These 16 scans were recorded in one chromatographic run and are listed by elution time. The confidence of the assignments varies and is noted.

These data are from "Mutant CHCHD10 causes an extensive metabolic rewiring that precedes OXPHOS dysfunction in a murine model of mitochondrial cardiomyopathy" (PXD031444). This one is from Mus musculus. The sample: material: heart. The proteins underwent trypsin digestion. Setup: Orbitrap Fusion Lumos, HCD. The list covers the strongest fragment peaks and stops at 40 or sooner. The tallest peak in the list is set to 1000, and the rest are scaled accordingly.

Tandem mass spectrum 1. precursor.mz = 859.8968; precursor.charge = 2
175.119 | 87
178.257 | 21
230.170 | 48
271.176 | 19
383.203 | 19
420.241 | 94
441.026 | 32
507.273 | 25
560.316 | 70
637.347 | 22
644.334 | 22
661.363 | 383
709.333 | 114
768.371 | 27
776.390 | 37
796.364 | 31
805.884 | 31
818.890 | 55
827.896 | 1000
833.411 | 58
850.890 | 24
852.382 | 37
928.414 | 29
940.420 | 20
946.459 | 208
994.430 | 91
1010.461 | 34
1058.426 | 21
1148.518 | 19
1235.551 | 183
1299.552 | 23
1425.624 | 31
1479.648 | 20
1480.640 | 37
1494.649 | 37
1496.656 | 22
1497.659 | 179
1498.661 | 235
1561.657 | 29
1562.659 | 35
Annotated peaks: y1+ 175.119, y2-NH3+ 271.176, b1+ 420.241, b2+ 507.273, y6+ 560.316, y7-NH3+ 644.334, y7+ 661.363, b4+ 709.333, a5+ 768.371, y8+ 776.390, b5+ 796.364, parent-CH4SO++ 827.896, parent-H2O++ 850.890, y10-CH4SO+ 946.459, b7-CH4SO+ 994.430, y10+ 1010.461, b7+ 1058.426, y12-CH4SO+ 1148.518, y13-CH4SO+ 1235.551, y13+ 1299.552
ID: (tmtpro)-DSSDSM(ox)DTGAGSIR
Conf.: high, 99%
Bonds covered: 8 of 13; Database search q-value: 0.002; Neutral mass: 1717.779 Da

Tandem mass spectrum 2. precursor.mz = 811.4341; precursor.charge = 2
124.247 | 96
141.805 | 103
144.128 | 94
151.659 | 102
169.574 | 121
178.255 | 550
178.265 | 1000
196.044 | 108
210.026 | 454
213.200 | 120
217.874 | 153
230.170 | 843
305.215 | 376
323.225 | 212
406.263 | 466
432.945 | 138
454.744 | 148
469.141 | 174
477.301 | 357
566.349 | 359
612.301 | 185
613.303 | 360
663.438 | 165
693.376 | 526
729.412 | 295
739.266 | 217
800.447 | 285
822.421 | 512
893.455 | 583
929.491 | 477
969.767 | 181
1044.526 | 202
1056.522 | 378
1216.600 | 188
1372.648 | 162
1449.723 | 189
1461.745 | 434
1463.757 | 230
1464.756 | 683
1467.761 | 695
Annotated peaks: whole tag 305.215, b1+ 406.263, b2+ 477.301, y2+ 566.349, b4+ 693.376, y3+ 729.412, y4+ 800.447, b5+ 822.421, b6+ 893.455, y5+ 929.491, y6+ 1044.526, b7+ 1056.522, y8+ 1216.600
ID: (tmtpro)-TATDEAYK(tmtpro)D
Conf.: high, 99%
Bonds covered: 7 of 8; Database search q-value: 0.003; Neutral mass: 1620.854 Da

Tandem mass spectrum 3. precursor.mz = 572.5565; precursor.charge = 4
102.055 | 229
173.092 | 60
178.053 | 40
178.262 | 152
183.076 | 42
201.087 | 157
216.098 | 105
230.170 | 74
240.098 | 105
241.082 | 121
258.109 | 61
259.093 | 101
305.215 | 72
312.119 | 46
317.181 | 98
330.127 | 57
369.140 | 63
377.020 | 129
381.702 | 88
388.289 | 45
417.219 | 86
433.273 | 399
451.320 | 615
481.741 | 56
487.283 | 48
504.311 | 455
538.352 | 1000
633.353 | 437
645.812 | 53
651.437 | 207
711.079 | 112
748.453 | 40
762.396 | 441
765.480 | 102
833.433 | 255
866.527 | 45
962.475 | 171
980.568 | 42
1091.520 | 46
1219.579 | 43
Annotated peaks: imm(E) 102.055, internal AE-CO 173.092, internal AE-H2O 183.076, internal AE 201.087, internal QS 216.098, internal EQ-H2O 240.098, internal EE-H2O 241.082, internal EQ 258.109, internal EE 259.093, whole tag 305.215, internal AEE-H2O 312.119, internal AEE 330.127, b1+ 433.273, y1+ 451.320, b2-NH3+ 487.283, b2+ 504.311, y2+ 538.352, b3+ 633.353, y3+ 651.437, y4-NH3+ 748.453, b4+ 762.396, y4+ 765.480, b5+ 833.433, y5+ 866.527, b6+ 962.475, y6+ 980.568, b7+ 1091.520, b8+ 1219.579
ID: (tmtpro)-QAEEAEEQSNTNLSK(tmtpro) picked at isotope +1
Conf.: fairly high, 90%
Bonds covered: 14 of 14; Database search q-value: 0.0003; Neutral mass: 2286.197 Da (M+1 peak)

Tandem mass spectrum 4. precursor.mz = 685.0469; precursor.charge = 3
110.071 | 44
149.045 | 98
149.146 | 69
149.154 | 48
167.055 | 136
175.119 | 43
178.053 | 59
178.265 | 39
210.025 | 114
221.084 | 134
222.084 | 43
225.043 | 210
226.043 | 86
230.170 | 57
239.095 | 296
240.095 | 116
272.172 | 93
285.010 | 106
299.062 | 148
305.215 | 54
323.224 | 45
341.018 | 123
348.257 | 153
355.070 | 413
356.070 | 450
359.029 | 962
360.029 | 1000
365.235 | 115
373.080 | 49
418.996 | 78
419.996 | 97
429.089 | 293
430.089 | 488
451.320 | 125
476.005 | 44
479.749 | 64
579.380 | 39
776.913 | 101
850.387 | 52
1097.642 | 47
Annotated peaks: imm(H) 110.071, whole tag 305.215, y1+ 451.320, b6++ 479.749, y2+ 579.380
ID: (tmtpro)-NLHSSDMNGLVQK(tmtpro) picked at isotope +2
Conf.: low, 40%
Other candidates: something else (low, 60%)
Neutral mass: 2052.119 Da (M+2 peak)

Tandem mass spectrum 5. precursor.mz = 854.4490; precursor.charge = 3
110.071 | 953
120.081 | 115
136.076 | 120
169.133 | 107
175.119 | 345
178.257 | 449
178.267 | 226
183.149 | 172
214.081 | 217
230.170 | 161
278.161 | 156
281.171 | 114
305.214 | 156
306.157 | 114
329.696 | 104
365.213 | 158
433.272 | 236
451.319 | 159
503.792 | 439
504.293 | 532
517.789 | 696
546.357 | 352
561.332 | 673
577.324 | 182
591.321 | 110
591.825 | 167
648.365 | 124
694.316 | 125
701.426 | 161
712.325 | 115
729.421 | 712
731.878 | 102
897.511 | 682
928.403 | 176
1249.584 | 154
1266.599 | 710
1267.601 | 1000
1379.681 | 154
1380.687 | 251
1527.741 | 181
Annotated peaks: imm(H) 110.071, imm(F) 120.081, y1+ 175.119, whole tag 305.214, internal PAH 306.157, b1+ 433.272, b7++ 517.789, b2+ 561.332, b8++ 591.321, b8++ isotope 591.825, y6-H2O+ 694.316, a4+ 701.426, y6+ 712.325, b4+ 729.421, b6+ 897.511, y8+ 928.403, y11+ 1266.599, y11+ isotope 1267.601, y12+ 1379.681, y12+ isotope 1380.687
ID: (tmtpro)-QQPAPAHFLPIQSESSTFDR picked at isotope +1
Conf.: fairly high, 90%
Bonds covered: 10 of 19; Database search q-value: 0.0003; Neutral mass: 2560.325 Da (M+1 peak)

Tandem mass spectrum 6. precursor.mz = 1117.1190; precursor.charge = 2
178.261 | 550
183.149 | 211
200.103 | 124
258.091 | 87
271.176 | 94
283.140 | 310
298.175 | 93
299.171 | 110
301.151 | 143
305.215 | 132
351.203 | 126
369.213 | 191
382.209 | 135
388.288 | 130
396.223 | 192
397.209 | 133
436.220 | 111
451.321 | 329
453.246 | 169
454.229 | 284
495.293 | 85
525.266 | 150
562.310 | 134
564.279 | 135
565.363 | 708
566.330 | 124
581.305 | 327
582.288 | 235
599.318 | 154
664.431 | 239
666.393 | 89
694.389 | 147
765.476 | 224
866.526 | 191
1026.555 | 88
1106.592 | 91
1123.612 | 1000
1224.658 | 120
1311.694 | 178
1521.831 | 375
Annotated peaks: b2+ 200.103, internal PC(cam) 258.091, b3-H2O+ 283.140, internal PIS 298.175, internal LGAG 299.171, b3+ 301.151, whole tag 305.215, b4-H2O+ 396.223, b4-NH3+ 397.209, y1+ 451.321, b5-H2O+ 453.246, b5-NH3+ 454.229, b6-NH3+ 525.266, y2+ 565.363, b7-H2O+ 581.305, b7-NH3+ 582.288, b7+ 599.318, y3+ 664.431, b8-H2O+ 694.389, y4+ 765.476, y5+ 866.526, y6+ 1026.555, y7-NH3+ 1106.592, y7+ 1123.612, y8+ 1224.658, y9+ 1311.694, y11+ 1521.831
ID: QATLGAGLPISTPC(cam)TTVNK(tmtpro)
Conf.: high, 99%
Bonds covered: 13 of 18; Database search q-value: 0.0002; Neutral mass: 2232.223 Da

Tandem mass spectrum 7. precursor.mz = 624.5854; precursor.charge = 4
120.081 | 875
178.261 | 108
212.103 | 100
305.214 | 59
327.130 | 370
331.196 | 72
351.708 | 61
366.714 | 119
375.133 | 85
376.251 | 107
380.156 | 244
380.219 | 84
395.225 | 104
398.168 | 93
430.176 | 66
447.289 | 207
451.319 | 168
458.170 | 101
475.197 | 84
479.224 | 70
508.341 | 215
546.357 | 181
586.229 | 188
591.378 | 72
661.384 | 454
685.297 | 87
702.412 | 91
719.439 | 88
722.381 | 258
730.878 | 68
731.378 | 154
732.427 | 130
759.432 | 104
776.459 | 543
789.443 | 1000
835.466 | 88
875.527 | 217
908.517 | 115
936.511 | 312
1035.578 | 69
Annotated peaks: imm(F) 120.081, internal PN 212.103, whole tag 305.214, internal PND 327.130, y4-NH3++ 351.708, internal DMQ 375.133, b1+ 376.251, y5-NH3++ 380.219, b2+ 447.289, y1+ 451.319, internal PNDM 458.170, y2+ 508.341, b3+ 546.357, internal PNDMQ 586.229, y3+ 591.378, b4+ 661.384, internal PNDMQV 685.297, y4-NH3+ 702.412, y4+ 719.439, y11++ 730.878, b5+ 732.427, y5-NH3+ 759.432, y5+ 776.459, b6+ 789.443, y6+ 875.527, a7+ 908.517, b7+ 936.511, b8+ 1035.578
ID: (tmtpro)-AAVDAGFVPNDMQVGQT(-h2o)GK(tmtpro)
Conf.: fairly high, 90%
Bonds covered: 14 of 18; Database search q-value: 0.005; Neutral mass: 2494.312 Da

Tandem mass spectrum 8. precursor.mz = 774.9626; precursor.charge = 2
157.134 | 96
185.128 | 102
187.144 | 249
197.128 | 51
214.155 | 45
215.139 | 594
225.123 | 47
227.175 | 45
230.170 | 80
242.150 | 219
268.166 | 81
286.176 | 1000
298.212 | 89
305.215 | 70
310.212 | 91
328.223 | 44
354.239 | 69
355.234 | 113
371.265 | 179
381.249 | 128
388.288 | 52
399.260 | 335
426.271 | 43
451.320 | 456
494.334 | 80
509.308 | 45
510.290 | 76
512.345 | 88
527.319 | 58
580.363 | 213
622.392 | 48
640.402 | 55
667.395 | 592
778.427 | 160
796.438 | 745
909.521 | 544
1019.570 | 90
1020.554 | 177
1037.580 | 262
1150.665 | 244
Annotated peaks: internal LA-CO 157.134, internal LA 185.128, a2+ 187.144, b2-H2O+ 197.128, internal LQ-CO 214.155, b2+ 215.139, internal IL 227.175, internal LQ 242.150, b3-H2O+ 268.166, b3+ 286.176, internal LAI 298.212, whole tag 305.215, internal ILQ 355.234, a4+ 371.265, b4-H2O+ 381.249, b4+ 399.260, internal AILQ 426.271, y1+ 451.320, b5-H2O+ 494.334, y6-H2O++ 510.290, b5+ 512.345, y2+ 580.363, b6-H2O+ 622.392, b6+ 640.402, y3+ 667.395, y4-H2O+ 778.427, y4+ 796.438, y5+ 909.521, y6-H2O+ 1019.570, y6-NH3+ 1020.554, y6+ 1037.580, y7+ 1150.665
ID: TLAILQIESEK(tmtpro)
Conf.: high, 99%
Bonds covered: 9 of 10; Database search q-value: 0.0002; Neutral mass: 1547.911 Da

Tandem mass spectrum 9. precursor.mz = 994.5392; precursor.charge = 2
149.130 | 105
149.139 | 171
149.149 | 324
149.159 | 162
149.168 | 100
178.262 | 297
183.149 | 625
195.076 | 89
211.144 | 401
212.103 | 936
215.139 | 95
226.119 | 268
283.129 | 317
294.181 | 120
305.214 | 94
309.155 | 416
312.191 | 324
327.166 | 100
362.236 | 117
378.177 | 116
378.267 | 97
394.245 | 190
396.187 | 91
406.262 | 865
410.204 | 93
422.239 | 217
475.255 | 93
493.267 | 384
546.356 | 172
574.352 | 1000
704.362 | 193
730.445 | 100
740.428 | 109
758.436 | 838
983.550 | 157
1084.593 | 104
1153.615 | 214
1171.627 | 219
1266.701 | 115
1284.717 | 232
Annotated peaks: internal LP-CO 183.149, internal LP 211.144, internal PN 212.103, internal IT 215.139, internal PQ 226.119, y2+ 283.129, internal PIT-H2O 294.181, whole tag 305.214, internal PNP 309.155, internal PIT 312.191, internal PQT 327.166, a1+ 378.267, b1+ 406.262, internal PSPQ 410.204, internal LPNP 422.239, y4-H2O+ 475.255, y4+ 493.267, a3+ 546.356, b3+ 574.352, y6+ 704.362, a5+ 730.445, b5-H2O+ 740.428, b5+ 758.436, b7+ 983.550, b8+ 1084.593, b9-H2O+ 1153.615, b9+ 1171.627, b10-H2O+ 1266.701, b10+ 1284.717
ID: (tmtpro)-TPAPSPQTSLPNPITY
Conf.: high, 99%
Bonds covered: 9 of 15; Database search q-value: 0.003; Neutral mass: 1987.064 Da

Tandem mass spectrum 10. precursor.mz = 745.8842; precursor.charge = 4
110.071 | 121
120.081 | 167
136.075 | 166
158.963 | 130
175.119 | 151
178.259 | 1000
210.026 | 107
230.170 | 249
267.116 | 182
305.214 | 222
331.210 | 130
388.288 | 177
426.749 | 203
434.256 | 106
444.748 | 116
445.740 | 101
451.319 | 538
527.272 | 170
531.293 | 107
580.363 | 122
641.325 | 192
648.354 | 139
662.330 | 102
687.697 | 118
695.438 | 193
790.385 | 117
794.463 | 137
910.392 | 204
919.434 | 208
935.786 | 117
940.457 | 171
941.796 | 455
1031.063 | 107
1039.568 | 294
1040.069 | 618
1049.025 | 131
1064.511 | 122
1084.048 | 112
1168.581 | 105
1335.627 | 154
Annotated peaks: imm(Y) 136.075, y1+ 175.119, whole tag 305.214, y3+ 331.210, b4++ 426.749, y5+ 531.293, y6+ 662.330, b11+++ 687.697, y7+ 790.385, y8+ 919.434, y15++ 1064.511
ID: (tmtpro)-IRYDNEMK(tmtpro)SWEEQMAEVGR picked at isotope +1
Conf.: fairly high, 90%
Bonds covered: 7 of 18; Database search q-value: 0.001; Neutral mass: 2979.508 Da (M+1 peak)

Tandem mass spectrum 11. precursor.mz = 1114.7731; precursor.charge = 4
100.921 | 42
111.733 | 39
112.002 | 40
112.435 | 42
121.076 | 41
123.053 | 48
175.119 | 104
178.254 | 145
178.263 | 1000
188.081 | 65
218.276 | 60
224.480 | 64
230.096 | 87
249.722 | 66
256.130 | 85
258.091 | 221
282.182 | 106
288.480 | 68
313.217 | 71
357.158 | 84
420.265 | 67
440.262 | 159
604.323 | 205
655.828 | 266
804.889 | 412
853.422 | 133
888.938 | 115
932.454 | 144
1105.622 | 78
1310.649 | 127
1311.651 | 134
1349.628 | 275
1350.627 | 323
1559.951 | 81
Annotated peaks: y1+ 175.119, internal PAS 256.130, internal PLA 282.182, internal PC(cam)V 357.158, y5+ 604.323, b9++ 655.828, b12++ 804.889, b13++ 853.422, b14++ 888.938, b15++ 932.454, b9+ 1310.649, b9+ isotope 1311.651, y12+ 1349.628, y12+ isotope 1350.627
ID: (tmtpro)-C(cam)RPGFVSSDPSNPASPC(cam)VSC(cam)PC(cam)PLAVPSNNFADGC(cam)VLR picked at isotope +3
Conf.: low, 55%
Other candidates: something else (low, 45%)
Neutral mass: 4455.063 Da (M+3 peak)

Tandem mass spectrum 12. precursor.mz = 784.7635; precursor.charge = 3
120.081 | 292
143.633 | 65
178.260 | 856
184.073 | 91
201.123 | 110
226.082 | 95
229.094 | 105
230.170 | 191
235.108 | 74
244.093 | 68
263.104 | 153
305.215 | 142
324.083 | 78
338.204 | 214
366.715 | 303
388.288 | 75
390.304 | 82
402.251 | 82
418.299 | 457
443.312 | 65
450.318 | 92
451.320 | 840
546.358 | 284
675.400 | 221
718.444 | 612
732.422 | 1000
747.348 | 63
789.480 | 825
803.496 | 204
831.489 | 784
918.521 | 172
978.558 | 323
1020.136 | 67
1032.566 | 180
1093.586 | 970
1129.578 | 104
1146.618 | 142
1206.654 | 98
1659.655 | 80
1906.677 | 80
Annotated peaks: imm(F) 120.081, internal AN(-nh3)G 226.082, internal NN 229.094, internal FD-CO 235.108, internal NE 244.093, internal FD 263.104, whole tag 305.215, a1+ 390.304, b1+ 418.299, y1+ 451.320, b2+ 546.358, b3+ 675.400, y4+ 718.444, b4+ 732.422, y5+ 789.480, a5+ 803.496, b5+ 831.489, y6+ 918.521, b6+ 978.558, y7+ 1032.566, b7+ 1093.586, y8-NH3+ 1129.578, y8+ 1146.618
ID: (tmtpro)-IQEGVFDINNEAN(-nh3)GIK(tmtpro)
Conf.: medium, 70%
Other candidates: something else (very low, 30%)
Neutral mass: 2351.269 Da

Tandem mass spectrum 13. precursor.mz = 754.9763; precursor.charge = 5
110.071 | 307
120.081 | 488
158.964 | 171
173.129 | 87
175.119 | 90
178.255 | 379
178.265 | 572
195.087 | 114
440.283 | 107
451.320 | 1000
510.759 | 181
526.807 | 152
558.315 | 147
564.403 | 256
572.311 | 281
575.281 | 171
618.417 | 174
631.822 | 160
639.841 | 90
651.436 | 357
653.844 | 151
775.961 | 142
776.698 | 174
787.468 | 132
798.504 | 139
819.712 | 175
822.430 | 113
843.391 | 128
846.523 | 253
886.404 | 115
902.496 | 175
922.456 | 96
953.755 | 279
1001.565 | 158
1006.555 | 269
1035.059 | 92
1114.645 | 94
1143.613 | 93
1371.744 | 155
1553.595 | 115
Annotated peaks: imm(H) 110.071, imm(F) 120.081, internal GH 195.087, y1+ 451.320, y2+ 564.403, b7++ 572.311, b3+ 618.417, y3+ 651.436, b8++ 653.844, b17+++ 776.698, y4+ 798.504, b18+++ 819.712, b19+++ 843.391, b5+ 846.523, b20+++ 886.404, b22+++ 953.755, b6+ 1006.555, b7+ 1143.613
ID: (tmtpro)-TLVLDC(cam)HYPEDEIGHEDEAESDIFSIK(tmtpro) picked at isotope +1
Conf.: high, 99%
Bonds covered: 14 of 26; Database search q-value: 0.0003; Neutral mass: 3769.845 Da (M+1 peak)

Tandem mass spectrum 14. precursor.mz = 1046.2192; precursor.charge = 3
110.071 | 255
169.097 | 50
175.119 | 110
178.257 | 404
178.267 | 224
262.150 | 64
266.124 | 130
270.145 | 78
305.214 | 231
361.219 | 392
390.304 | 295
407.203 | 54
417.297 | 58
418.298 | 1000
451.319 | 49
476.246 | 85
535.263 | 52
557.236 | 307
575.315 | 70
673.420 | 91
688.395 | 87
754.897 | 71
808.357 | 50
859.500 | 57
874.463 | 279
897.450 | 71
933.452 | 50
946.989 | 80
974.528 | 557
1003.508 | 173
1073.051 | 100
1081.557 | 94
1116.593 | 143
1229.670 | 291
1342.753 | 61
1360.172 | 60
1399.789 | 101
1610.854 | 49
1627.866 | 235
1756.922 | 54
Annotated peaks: imm(H) 110.071, internal PA 169.097, y1+ 175.119, y2+ 262.150, internal HQ 266.124, internal PAT 270.145, whole tag 305.214, y3+ 361.219, a1+ 390.304, internal PATH 407.203, b1+ 418.298, y4+ 476.246, internal PATHQ 535.263, internal PGTWD 557.236, y5+ 575.315, b4+ 673.420, y6+ 688.395, b11++ 754.897, b5+ 859.500, y8+ 874.463, b15++ 897.450, y18++ 946.989, b6+ 974.528, y9+ 1003.508, y21-NH3++ 1073.051, y21++ 1081.557, y10+ 1116.593, y11+ 1229.670, y12+ 1342.753, y13+ 1399.789, y16-NH3+ 1610.854, y16+ 1627.866
ID: (tmtpro)-LPGTWDPATHQGGNGILLEGELVDVSR picked at isotope +1
Conf.: high, 99%
Bonds covered: 18 of 26; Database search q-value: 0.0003; Neutral mass: 3135.636 Da (M+1 peak)

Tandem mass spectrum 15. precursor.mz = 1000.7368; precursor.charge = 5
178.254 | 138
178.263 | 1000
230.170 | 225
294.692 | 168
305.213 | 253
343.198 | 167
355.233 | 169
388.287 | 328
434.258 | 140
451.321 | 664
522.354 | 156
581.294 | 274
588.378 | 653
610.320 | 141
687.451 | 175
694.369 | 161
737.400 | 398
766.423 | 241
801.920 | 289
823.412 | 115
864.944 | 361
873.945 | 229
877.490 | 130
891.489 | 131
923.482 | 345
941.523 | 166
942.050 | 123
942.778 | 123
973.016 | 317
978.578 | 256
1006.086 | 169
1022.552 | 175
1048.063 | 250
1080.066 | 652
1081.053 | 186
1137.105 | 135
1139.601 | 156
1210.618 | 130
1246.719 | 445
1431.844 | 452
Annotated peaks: y2++ 294.692, whole tag 305.213, internal GSVV 343.198, b1+ 434.258, y1+ 451.321, b2+ 581.294, y2+ 588.378, y3+ 687.451, b3+ 694.369, b7++ 737.400, b8++ 801.920, b4+ 823.412, b10-H2O++ 864.944, b10++ 873.945, b11++ 923.482, b12++ 973.016, b13++ 1022.552, b14++ 1080.066, y8+ 1246.719
ID: (tmtpro)-EM(ox)IESMK(tmtpro)EGSVVVDLAAEAGGN(deam)FETTK(tmtpro)PGELYVHK(tmtpro)
Conf.: low, 50%
Other candidates: (tmtpro)-EM(ox)IESMK(tmtpro)EGSVVVDLAAEAGGNFETTK(tmtpro)PGELYVHK(tmtpro) picked at isotope +1 (low, 40%)
Neutral mass: 4998.648 Da

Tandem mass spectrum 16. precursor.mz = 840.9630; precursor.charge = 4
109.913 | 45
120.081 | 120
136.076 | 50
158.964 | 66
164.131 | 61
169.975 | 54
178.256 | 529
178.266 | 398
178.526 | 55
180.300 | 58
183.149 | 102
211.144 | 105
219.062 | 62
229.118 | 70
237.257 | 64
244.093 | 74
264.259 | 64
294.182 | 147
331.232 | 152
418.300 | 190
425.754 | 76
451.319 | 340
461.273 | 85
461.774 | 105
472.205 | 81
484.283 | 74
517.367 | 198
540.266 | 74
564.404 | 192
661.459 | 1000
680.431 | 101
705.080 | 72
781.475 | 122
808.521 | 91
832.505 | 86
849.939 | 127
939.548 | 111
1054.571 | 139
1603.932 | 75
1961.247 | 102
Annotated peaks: imm(F) 120.081, imm(Y) 136.076, internal PI-CO 183.149, internal PI 211.144, internal EV 229.118, internal NE 244.093, y3++ 331.232, b1+ 418.300, y1+ 451.319, internal NEVE 472.205, b2+ 517.367, y2+ 564.404, y3+ 661.459, b3+ 680.431, b4+ 781.475, y4+ 808.521, b6+ 939.548, b7+ 1054.571
ID: (tmtpro)-IVYTSADGTEINEVEVDPITTFPLK(tmtpro) picked at isotope +1
Conf.: fairly high, 85%
Other candidates: something else (very low, 15%)
Bonds covered: 10 of 24; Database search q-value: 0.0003; Neutral mass: 3359.823 Da (M+1 peak)